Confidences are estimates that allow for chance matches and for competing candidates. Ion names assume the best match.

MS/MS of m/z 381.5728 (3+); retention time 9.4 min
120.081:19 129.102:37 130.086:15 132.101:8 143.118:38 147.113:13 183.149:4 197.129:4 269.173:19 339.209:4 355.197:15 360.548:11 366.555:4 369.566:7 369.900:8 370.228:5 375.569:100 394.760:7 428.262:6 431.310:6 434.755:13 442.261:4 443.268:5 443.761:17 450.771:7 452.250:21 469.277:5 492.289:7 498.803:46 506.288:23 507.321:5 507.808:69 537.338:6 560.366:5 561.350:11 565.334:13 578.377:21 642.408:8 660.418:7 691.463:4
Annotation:
| m/z | ion |
|---|---|
| 147.113 | y1 |
| 431.310 | y3 |
| 578.377 | y4 |
| 691.463 | y5 |
| 394.760 | y6²⁺ |
| 507.808 | y8²⁺ |
| 355.197 | b3 |
| 452.250 | b4 |
| 565.334 | b5 |
| 434.755 | b7²⁺ |
| 498.803 | b8²⁺ |
| 129.102 | y1-H2O |
| 130.086 | y1-NH3 |
| 560.366 | y4-H2O |
| 561.350 | y4-NH3 |
| 537.338 | a5 |
| 375.569 | parent-H2O³⁺ |
| 642.408 | PIFRK internal |
| 120.081 | immonium F |
Assignment: KEPPIFRKK (99%)
Calculated mass: 1141.6972 Da; Mass error: -0.5 ppm; Explained intensity: 68%; Bonds covered: 7 of 8; From protein: Titin (TTN, Q8WZ42); Measured neutral mass: 1141.697 Da

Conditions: The analysed material came from Homo sapiens. Sample conditions: strain: LP-1; material: cell line MHC class I immunopeptides; extract: 50% acetonitrile C18 elution. Data were acquired on peptides that had not been treated with a protease. Note that the data were acquired on Q Exactive with HCD fragmentation.